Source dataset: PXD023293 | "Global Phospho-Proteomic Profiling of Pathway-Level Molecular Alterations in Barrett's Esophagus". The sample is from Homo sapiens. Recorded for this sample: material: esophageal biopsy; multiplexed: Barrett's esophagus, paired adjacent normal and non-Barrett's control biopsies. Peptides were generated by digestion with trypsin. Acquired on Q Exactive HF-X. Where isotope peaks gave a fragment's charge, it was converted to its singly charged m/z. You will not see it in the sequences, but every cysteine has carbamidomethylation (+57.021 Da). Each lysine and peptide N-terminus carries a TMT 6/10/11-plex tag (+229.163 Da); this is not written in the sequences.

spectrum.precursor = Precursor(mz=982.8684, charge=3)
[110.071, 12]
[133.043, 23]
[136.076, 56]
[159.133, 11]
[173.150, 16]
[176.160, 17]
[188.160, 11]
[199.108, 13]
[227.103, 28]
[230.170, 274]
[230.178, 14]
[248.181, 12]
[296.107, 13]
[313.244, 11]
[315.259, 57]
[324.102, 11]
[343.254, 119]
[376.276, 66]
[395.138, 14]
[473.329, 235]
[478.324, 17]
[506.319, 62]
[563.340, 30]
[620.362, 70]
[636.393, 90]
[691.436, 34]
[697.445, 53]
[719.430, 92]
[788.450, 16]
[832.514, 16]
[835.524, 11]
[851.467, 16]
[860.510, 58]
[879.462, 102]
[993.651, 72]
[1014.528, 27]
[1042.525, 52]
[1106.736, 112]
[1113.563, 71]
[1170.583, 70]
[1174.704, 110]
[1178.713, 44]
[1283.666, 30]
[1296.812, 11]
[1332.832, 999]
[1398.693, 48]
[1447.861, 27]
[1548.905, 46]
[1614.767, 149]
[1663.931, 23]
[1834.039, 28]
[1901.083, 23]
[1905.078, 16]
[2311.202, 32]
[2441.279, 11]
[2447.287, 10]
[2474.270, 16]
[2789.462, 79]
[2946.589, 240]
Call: LYGGVCYAGIDTDPELKYPK, 99%
PTMs: only the fixed ones; Theoretical neutral mass: 2945.5817 Da; Error: +0.6 ppm; Precursor neutral mass: 2945.583 Da; Residues the ladder does not order: P14-E15
Marked peaks:
mz,ion
376.276,y(1)
473.329,y(2)
636.393,y(3)
993.651,y(4)
1106.736,y(5)
1332.832,y(7)
1447.861,y(8)
1548.905,y(9)
1663.931,y(10)
1834.039,y(12)
1905.078,y(13)
2441.279,y(18)
343.254,b(1)
506.319,b(2)
563.340,b(3)
620.362,b(4)
719.430,b(5)
879.462,b(6)
1042.525,b(7)
1113.563,b(8)
1170.583,b(9)
1283.666,b(10)
1398.693,b(11)
1614.767,b(13)
2311.202,b(17)
2474.270,b(18)
315.259,a(1)
478.324,a(2)
691.436,a(5)
851.467,a(6)
1014.528,a(7)
2946.589,prec
199.108,internal PE-28
227.103,internal PE
296.107,internal CY-28
324.102,internal CY
395.138,internal CYA
697.445,internal PELK
860.510,internal PELKY
133.043,imm. C(cam)
136.076,imm. Y
230.170,whole tag